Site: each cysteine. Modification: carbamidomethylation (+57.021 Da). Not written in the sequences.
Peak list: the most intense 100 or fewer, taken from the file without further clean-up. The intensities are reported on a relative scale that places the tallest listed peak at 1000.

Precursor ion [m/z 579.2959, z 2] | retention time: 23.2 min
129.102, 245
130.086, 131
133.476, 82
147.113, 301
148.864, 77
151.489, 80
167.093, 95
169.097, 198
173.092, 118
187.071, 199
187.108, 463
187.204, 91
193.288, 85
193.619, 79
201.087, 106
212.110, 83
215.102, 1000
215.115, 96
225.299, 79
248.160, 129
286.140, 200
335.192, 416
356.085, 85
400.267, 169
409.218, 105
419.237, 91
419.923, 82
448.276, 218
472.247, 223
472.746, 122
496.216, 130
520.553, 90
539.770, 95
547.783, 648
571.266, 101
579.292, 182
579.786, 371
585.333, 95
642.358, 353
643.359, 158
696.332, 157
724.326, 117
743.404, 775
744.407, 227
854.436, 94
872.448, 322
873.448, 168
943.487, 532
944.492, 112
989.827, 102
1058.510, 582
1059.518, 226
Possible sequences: {"VDAETGHISTK": 0.99}
Monoisotopic mass: 1156.5724 Da; Mass error: +4.2 ppm; Matched intensity: 70%; Cleavages seen: 10 of 10; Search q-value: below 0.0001; Protein: Protein 4.1 homolog isoform X1 (LOC113494423, A0A7E5VJS5); Taxon: Trichoplusia ni; Precursor neutral mass: 1156.577 Da
What each peak is:
y1 147.113
y2 248.160
y3 335.192
y4 448.276
y5 585.333
y6 642.358
y7 743.404
y8 872.448
y9 943.487
y9++ 472.247
y10 1058.510
b2 215.102
b3 286.140
y1-H2O 129.102
y1-NH3 130.086
y8-H2O 854.436
a2 187.108
parent++ 579.292
internal-AE-CO 173.092
internal-DA 187.071
internal-AE 201.087
internal-TGHI 409.218
y9++ 13C 472.746
y6 13C 643.359
y7 13C 744.407
y8 13C 873.448
y9 13C 944.492
y10 13C 1059.518

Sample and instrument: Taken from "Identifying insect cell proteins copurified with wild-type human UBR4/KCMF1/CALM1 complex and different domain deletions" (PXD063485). The sample was sourced from Trichoplusia ni. The digest was prepared with trypsin. Spectra were recorded on Orbitrap Exploris 480 using HCD fragmentation.